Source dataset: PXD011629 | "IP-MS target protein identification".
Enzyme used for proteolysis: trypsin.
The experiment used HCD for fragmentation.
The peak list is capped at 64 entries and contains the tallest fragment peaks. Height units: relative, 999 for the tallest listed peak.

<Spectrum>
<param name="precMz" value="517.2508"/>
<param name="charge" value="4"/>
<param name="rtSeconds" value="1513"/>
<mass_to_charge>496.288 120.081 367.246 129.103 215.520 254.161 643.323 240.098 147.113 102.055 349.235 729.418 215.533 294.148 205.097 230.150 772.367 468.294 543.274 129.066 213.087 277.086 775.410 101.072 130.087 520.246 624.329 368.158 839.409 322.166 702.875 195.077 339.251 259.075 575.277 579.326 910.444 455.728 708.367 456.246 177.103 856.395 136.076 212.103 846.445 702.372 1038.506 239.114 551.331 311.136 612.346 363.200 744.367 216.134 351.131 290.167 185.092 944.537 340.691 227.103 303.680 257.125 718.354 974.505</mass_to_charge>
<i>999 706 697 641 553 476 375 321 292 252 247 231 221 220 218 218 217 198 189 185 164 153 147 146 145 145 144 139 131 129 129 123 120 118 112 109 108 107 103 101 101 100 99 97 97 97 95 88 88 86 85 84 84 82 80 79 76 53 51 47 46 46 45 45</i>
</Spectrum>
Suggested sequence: RPLEM[+15.9949]EQQQAYRPEM[+15.9949]K (confident)
Elemental formula: C86H140N26O29S2; Bonds covered: 11 of 15; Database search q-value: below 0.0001; Source protein: Heterogeneous nuclear ribonucleoprotein U-like protein 1 (HNRNPUL1, Q9BUJ2); Location: 127-142; Organism: Homo sapiens; Residues the ladder does not order: R1-P2, Y11-R12, P13-E14
Annotation:
147.113,y1+
294.148,y2+
520.246,y4+
839.409,y6+
910.444,y7+
455.728,y7++
1038.506,y8+
254.161,b2+
367.246,b3+
496.288,b4+
643.323,b5+
322.166,b5++
772.367,b6+
129.103,y1-H2O+
130.087,y1-NH3+
230.150,y2-CH4SO+
456.246,y4-CH4SO+
612.346,y5-CH4SO+
775.410,y6-CH4SO+
846.445,y7-CH4SO+
974.505,y8-CH4SO+
575.277,y9-NH3++
349.235,b3-H2O+
579.326,b5-CH4SO+
708.367,b6-CH4SO+
339.251,a3+
468.294,a4+
744.367,a6+
227.103,internal-PE
257.125,internal-QQ
259.075,internal-EM[+15.9949]-H2O
277.086,internal-EM[+15.9949]
101.072,imm(Q)
102.055,imm(E)
136.076,imm(Y)